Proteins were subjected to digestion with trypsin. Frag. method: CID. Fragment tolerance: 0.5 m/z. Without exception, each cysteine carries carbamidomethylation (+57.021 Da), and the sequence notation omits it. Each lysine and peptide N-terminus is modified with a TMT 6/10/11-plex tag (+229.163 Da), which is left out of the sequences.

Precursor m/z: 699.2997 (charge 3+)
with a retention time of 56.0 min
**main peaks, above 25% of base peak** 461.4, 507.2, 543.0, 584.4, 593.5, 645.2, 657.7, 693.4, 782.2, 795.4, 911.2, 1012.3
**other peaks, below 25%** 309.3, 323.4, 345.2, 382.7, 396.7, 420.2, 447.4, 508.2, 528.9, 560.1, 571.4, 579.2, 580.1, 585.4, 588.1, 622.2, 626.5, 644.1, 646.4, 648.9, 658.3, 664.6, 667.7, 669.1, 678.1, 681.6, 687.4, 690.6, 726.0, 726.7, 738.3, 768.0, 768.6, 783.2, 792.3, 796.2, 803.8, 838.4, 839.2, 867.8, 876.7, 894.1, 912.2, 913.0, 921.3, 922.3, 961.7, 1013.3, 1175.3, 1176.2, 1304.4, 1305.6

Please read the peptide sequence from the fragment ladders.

For precursor m/z 699.2997 and charge 3+: neutral mass 2094.877 Da.

y ions read from the C-terminal end; the starting point is water plus a proton (19.018):
y 420.2: +401.2 = residues not identified by this step
y 507.2: +87.0 = S
y 622.2: +115.0 = D
y 782.2: +160.0 = C(+57.02)
y 911.2: +129.0 = E
y 1012.3: +101.1 = T
y 1175.3: +163.0 = Y
y 1304.4: +129.1 = E
Subtracting the last y ion from MH+: 791.5 = residues not identified by this step

From the N-terminus, the b series, with one proton (1.007) as its origin:
b1 345.2: +344.2 = D with the terminal +229.16
b3 645.2: +300.0 = possibly H + Y, or N + W (order not shown)
b4 792.3: +147.1 = F
b5 921.3: +129.0 = E

Putting the steps together: D(300.0 Da)FEYTECDS(401.2 Da). This is not a full sequence.

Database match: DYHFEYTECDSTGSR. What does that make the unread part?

300.0 = YH (calculated 300.122)
401.2 = TGSR (calculated 401.202)
The whole peptide comes to 2094.879 Da, against 2094.877 measured.

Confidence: almost certain, 99%
Marked peaks: 323.4 (b3++), 345.2 (b1), 382.7 (y7-H2O++), 396.7 (b4++), 420.2 (y4), 461.4 (b5++), 507.2 (y5), 543.0 (b6++), 584.4 (b7-H2O++ or y14+++), 588.1 (y10++), 593.5 (b7++), 622.2 (y6), 645.2 (b3), 648.9 (b8-H2O++), 657.7 (b8++), 693.4 (parent-H2O+++), 726.7 (y12++), 782.2 (y7), 783.2 (y7 M+1), 792.3 (b4), 795.4 (b10++), 839.2 (b11++), 876.7 (y14++), 911.2 (y8), 912.2 (y8 M+1), 921.3 (b5), 922.3 (b5 M+1), 1012.3 (y9), 1013.3 (y9 M+1), 1175.3 (y10), 1176.2 (y10 M+1), 1304.4 (y11), 1305.6 (y11 M+1)